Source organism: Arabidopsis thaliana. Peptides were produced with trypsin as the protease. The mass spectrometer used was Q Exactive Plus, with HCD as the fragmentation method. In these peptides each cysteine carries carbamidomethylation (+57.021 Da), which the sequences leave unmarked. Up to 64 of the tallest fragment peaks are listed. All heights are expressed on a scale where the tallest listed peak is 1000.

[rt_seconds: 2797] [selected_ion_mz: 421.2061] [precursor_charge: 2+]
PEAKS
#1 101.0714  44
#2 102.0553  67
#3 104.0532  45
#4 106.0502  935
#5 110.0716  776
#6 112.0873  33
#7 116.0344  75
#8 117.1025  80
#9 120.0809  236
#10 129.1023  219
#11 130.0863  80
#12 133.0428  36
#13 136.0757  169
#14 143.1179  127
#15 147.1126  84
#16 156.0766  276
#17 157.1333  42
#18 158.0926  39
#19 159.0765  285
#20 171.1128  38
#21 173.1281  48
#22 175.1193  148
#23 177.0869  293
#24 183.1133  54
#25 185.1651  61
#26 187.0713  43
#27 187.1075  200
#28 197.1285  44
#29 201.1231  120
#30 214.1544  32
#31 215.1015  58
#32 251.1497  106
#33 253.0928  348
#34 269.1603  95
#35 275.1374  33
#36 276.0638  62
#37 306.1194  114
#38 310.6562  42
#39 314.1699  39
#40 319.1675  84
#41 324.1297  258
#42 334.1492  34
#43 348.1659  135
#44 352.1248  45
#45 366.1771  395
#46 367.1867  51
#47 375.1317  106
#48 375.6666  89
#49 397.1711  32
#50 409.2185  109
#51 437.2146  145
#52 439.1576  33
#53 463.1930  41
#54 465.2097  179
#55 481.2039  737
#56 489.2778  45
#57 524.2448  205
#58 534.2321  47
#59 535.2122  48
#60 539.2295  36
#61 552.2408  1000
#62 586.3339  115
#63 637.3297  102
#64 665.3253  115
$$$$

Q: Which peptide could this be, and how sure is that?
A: DLHDAIAS
Certainty: probable

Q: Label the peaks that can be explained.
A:
  106.0502 y1+
  177.0869 y2+
  366.1771 b3+
  481.2039 b4+
  552.2408 b5+
  665.3253 b6+
  159.0765 y2-H2O+
  348.1659 b3-H2O+
  463.1930 b4-H2O+
  534.2321 b5-H2O+
  201.1231 a2+
  524.2448 a5+
  637.3297 a6+
  187.0713 internal DA
  251.1497 internal LH
  253.0928 internal HD
  324.1297 internal HDA
  437.2146 internal LHDA
  110.0716 imm(H)

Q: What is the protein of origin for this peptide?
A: Catalase-3 (CAT3, Q42547), residues 254 to 261 (other genes whose proteins hold it: 3).

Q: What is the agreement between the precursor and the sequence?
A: Calculation gives m/z 421.2061, hence an error of -0.1 ppm.

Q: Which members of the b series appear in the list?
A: b3, b4, b5 and b6.

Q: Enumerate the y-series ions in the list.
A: y1 and y2.